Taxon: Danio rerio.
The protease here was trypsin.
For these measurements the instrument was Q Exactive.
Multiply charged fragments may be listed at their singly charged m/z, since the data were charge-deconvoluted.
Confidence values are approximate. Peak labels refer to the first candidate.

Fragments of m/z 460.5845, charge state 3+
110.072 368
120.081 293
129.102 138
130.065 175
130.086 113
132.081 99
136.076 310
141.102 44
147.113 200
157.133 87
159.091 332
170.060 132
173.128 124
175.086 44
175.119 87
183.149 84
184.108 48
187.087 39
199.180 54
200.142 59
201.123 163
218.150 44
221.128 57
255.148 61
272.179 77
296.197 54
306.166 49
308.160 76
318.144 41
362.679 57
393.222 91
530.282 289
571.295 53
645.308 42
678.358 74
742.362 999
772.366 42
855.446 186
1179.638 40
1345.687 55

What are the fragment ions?
immonium H: 110.072
immonium F: 120.081
internal LS-CO: 173.128
y1: 175.119
a2: 184.108
internal LS: 201.123
b3-NH3: 308.160
y6-H2O++: 362.679
y3: 393.222
y4: 530.282
y5: 645.308
y6: 742.362
y7: 855.446

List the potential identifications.
NPLSLIPDHAFR, 0.99